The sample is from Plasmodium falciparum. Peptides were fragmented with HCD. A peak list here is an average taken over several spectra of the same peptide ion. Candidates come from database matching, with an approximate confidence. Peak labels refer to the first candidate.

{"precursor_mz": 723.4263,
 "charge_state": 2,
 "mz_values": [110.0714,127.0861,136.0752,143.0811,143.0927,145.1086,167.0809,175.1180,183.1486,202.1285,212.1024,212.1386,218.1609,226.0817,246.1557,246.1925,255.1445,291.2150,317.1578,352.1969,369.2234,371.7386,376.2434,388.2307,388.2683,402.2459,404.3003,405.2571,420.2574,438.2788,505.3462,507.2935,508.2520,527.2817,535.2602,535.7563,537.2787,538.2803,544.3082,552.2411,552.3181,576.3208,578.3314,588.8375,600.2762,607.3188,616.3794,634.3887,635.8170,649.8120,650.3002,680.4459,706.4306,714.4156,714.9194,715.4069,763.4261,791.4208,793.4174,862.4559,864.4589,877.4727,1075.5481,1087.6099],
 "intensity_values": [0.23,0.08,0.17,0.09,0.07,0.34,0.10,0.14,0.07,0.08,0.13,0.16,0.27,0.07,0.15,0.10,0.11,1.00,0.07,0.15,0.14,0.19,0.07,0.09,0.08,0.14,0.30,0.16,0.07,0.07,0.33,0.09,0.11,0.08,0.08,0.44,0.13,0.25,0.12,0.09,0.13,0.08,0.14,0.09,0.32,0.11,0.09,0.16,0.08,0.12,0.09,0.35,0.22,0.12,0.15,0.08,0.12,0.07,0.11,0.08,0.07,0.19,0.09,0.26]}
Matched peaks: cleaved tag 145.1086, a1 218.1609, b1 246.1557, y1 291.2150, y2 404.3003, b3-H2O 438.2788, y3 505.3462, y8²⁺ 544.3082, y4-H2O 616.3794, y4 634.3887, p-H2O²⁺ 714.4156, p-H2O²⁺ iso1 714.9194, y5 763.4261, y6 877.4727, y8 1087.6099
Top hit: [iTRAQ4plex]-TLPLNEETLK[iTRAQ4plex] 99%
Modifications: an iTRAQ 4-plex tag on the N-terminus and an iTRAQ 4-plex tag on K10; Elemental formula: C59[13C]6H112N14[15N]2O20; Monoisotopic mass: 1444.8381 Da; Matched intensity: 37%; Backbone bonds with an ion: 8 of 9; Stretches of unproven order: P3-L4